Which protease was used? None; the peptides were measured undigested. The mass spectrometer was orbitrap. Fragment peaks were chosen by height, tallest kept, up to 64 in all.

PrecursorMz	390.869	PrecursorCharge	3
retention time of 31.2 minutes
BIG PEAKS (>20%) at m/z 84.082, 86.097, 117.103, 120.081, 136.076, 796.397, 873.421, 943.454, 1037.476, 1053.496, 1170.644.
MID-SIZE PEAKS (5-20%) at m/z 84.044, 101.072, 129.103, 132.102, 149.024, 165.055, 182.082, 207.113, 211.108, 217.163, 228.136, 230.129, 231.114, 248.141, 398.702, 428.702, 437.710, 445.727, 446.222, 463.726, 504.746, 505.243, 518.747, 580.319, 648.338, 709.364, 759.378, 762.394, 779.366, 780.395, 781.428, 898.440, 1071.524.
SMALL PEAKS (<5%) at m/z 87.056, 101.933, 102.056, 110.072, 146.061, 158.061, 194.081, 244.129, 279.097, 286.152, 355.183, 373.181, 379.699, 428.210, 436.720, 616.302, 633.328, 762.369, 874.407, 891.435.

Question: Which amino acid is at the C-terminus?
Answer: Y = tyrosine.

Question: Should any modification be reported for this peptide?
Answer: Modifications to report: none.

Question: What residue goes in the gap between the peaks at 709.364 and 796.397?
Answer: Here the gap is 87.033, a match for serine (S) with its residue mass of 87.032.

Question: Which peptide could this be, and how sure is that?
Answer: VQFSERKNY
Chance of being right: 0.99

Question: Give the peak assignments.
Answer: 84.04 immonium E-H2O, 84.08 immonium K-NH3, 87.06 immonium N, 101.07 immonium Q, 102.06 immonium E, 120.08 immonium F, 136.08 immonium Y, 182.08 y1, 211.11 b2-NH3, 228.14 b2, 279.10 y2-NH3, 286.15 ER internal, 355.18 y5++, 373.18 SER internal, 398.70 y6++, 463.73 y7-NH3++, 580.32 y4, 709.36 y5, 779.37 y6-NH3, 796.40 y6, 1071.52 y8

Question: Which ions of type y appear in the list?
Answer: y1, y4, y5, y6 and y8.

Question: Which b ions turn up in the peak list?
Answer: b2.